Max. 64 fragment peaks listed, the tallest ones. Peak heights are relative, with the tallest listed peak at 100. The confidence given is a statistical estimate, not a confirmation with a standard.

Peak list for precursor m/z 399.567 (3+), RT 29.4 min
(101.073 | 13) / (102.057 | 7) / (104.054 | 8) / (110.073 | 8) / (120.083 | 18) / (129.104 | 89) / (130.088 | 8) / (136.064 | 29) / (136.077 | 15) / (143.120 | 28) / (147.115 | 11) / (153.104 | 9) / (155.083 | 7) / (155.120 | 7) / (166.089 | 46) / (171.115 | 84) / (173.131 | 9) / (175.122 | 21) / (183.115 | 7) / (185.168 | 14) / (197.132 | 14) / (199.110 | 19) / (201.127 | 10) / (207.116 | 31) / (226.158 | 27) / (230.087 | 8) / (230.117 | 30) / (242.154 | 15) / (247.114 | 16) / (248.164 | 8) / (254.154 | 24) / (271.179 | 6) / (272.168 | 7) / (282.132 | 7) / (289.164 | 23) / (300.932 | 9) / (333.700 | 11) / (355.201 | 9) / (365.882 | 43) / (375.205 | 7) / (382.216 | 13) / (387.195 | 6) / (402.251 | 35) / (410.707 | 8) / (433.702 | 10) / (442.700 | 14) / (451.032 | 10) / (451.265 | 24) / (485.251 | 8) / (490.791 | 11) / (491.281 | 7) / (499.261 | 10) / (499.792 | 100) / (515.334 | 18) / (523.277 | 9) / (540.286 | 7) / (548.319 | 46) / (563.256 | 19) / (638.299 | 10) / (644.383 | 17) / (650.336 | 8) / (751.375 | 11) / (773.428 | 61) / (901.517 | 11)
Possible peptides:
1. TPPKEEIINR [about even, 50%]
2. TPPKEELINR [about even, 50%]
The sequence fits with Ile and with Leu.
Ion assignments for the leading candidate: y8++ = 499.79, a2 = 171.12, y6 = 773.43, y9++ = 548.32, y9+++ = 365.88, y3 = 402.25, y7++ = 451.27, y2 = 289.16, y1 = 175.12, b2 = 199.11, y4 = 515.33, y5 = 644.38, y7 = 901.52, y8-H2O++ = 490.79, internal PKE = 355.20, y8-NH3++ = 491.28, immonium E = 102.06, internal KEE = 387.20

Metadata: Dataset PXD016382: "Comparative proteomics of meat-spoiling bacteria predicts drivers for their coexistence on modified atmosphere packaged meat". Sample conditions: material: bacterial cells; medium: meat simulation medium; time: exponential growth phase. The protease here was trypsin. The instrument in this experiment was Q Exactive HF-X; ions were fragmented by HCD.